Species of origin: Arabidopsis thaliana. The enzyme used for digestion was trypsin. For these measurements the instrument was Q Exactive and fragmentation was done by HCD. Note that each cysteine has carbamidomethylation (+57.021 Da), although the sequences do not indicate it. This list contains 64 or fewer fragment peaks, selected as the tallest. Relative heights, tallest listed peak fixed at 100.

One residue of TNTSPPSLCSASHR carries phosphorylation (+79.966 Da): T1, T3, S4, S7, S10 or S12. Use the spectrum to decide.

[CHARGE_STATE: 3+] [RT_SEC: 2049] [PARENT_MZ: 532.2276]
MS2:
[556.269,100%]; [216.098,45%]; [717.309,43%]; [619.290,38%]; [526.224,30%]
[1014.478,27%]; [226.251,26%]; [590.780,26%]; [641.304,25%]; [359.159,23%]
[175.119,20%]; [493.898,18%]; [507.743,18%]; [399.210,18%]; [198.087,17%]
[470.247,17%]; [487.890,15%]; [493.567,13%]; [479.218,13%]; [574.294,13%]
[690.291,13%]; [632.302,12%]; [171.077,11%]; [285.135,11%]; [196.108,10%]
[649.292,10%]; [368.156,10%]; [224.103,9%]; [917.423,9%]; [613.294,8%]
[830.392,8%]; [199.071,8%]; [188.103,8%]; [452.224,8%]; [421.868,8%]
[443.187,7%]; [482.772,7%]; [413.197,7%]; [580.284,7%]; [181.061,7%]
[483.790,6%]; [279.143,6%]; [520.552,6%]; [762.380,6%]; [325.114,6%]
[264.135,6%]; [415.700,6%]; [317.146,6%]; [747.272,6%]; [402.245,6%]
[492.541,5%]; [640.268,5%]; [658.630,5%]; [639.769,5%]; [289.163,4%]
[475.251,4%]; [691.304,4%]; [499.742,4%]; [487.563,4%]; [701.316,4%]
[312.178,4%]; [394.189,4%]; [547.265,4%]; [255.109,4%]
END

The modification is located at S4, i.e. TNTS(+79.97)PPSLCSASHR. The ions b3 at 317.146 and y11²⁺ at 639.769 fit S4 and not T3. Evidence: b2 at 216.098, b3 at 317.146 and y12²⁺ at 690.291. Fits S4. Does not fit T1. Agreement with y9²⁺ at 507.743, y10²⁺ at 556.269 and y9 at 1014.478 is found for S4 but not for S7.

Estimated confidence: confident
Annotated peaks: 175.119: y1 | 188.103: a2 | 198.087: b2-H2O | 199.071: b2-NH3 | 216.098: b2 | 279.143: y5²⁺ | 312.178: y2 | 317.146: b3 | 359.159: y6²⁺ | 399.210: y3 | 415.700: y7²⁺ | 470.247: y4 | 507.743: y9²⁺ | 526.224: parent-H2O³⁺ | 547.265: y10-H2O²⁺ | 556.269: y10²⁺ | 590.780: y11-H3PO4²⁺ | 639.769: y11²⁺ | 640.268: y11²⁺ iso1 | 641.304: y12-H3PO4²⁺ | 690.291: y12²⁺ | 717.309: y6 | 747.272: b7-H2O | 830.392: y7 | 917.423: y8 | 1014.478: y9